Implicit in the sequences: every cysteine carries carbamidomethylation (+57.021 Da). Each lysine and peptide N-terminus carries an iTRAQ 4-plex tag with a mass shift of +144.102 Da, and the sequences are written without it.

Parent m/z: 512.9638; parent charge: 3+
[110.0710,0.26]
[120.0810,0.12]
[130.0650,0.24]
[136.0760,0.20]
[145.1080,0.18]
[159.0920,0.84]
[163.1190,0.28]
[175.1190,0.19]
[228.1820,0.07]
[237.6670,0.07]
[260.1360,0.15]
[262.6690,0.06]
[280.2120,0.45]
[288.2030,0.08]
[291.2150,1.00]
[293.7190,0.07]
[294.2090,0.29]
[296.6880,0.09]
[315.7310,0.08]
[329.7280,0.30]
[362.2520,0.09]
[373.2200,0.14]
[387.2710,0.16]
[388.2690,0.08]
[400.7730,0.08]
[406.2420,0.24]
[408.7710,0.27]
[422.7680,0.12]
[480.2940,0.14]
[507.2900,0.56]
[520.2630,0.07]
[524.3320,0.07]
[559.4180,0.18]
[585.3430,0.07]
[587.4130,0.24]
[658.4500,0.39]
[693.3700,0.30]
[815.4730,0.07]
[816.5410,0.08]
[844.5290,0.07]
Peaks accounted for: cleaved tag = 145.1080 | immonium W = 159.0920 | b2++ = 237.6670 | y1+ = 291.2150 | b3++ = 294.2090 | b4++ = 329.7280 | y2+ = 406.2420 | b5++ = 422.7680 | y3+ = 507.2900 | a3+ = 559.4180 | b3+ = 587.4130 | b4+ = 658.4500 | y4+ = 693.3700 | b5+ = 844.5290
Top candidate: KGIAWWTDK
How sure: 90%
Molecular formula: C65[13C]9H113N16[15N]3O16
Mass error: -8.4 ppm
Bond coverage: 7 of 8
From protein: Cell cycle control protein 50A (Tmem30a, Q8VEK0)
Neutral mass: 1535.870 Da

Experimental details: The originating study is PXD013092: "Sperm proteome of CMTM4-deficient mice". This one is from Mus musculus. Sample conditions: material: sperm; itraq mix: Cmtm4 knockout and wild type. Cleaved with trypsin. MS instrument: Q Exactive.